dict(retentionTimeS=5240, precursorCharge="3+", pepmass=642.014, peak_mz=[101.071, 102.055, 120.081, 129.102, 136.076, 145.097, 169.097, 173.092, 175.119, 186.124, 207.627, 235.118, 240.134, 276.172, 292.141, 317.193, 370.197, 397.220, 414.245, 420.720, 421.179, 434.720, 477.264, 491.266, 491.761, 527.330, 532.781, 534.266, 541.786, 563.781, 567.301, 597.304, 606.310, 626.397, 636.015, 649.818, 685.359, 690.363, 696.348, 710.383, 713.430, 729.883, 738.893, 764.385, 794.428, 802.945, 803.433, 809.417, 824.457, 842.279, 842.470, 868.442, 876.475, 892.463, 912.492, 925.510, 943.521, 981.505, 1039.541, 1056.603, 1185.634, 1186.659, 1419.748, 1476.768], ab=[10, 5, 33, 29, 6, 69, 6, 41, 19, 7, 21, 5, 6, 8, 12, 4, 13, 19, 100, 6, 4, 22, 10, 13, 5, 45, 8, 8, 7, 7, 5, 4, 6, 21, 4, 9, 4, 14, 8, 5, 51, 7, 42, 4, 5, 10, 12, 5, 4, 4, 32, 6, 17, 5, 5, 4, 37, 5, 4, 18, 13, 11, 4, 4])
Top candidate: TAFKPH(+57.02)ELTESVLPAAR
Chance of being right: 0.70
Measured neutral mass: 1923.020 Da
Annotation: 102.06 [imm E], 120.08 [imm F], 145.10 [a2], 169.10 [internal PA], 173.09 [b2], 175.12 [y1], 207.63 [y4++], 240.13 [internal PAA], 276.17 [internal FK], 292.14 [internal PH(+57.02)], 317.19 [y3], 370.20 [b6++], 397.22 [y4-NH3], 414.25 [y4], 421.18 [internal PH(+57.02)E], 434.72 [b7++], 491.27 [b8++], 527.33 [y5], 532.78 [b9-H2O++], 534.27 [internal PH(+57.02)EL], 541.79 [b9++], 567.30 [internal FKPH(+57.02)], 597.30 [b10-H2O++], 606.31 [b10++], 626.40 [y6], 636.02 [precursor-H2O+++], 649.82 [b11++], 690.36 [y12++], 713.43 [y7], 729.88 [y13-H2O++], 738.89 [y13++], 794.43 [y14-NH3++], 802.95 [y14++], 824.46 [y8-H2O], 842.47 [y8], 876.48 [y15++], 925.51 [y9-H2O], 943.52 [y9], 981.51 [b8], 1056.60 [y10], 1476.77 [y13]

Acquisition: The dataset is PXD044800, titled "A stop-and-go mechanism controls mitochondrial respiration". The sample was obtained from Saccharomyces cerevisiae. The sample: material: mitochondria. The sample was digested using trypsin. Measurements were performed with Orbitrap Exploris 480 as the instrument.